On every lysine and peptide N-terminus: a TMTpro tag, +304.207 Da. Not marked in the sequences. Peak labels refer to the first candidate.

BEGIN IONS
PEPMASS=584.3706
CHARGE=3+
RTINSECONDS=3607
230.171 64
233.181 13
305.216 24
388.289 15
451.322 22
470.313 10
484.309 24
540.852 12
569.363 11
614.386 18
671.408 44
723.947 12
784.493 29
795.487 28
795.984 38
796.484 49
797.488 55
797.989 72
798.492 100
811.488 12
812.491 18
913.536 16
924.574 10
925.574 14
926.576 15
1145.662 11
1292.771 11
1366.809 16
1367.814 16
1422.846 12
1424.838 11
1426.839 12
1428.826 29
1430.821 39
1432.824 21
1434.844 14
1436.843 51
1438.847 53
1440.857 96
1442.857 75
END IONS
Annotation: 451.322: y1 +K | 614.386: y2 +Y | 671.408: y3 +G | 784.493: y4 +L | 913.536: y5 +E | 484.309: b3^2 +TKE | 540.852: b4^2 +L | 569.363: b5^2 +G | 305.216: cleaved tag
Candidate peptides:
1. TKELGYK [70%]
2. TKEIGYK [20%]
The sequence fits with Ile and with Leu.
Observed mass: 1750.090 Da

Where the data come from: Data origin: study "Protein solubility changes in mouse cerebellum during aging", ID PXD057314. Sample origin: Mus musculus. Sample conditions: run type: fraction series; material: cerebellum; fraction: 20. Proteins were proteolysed with trypsin. The instrument was Orbitrap Exploris 480, and the fragmentation method was HCD.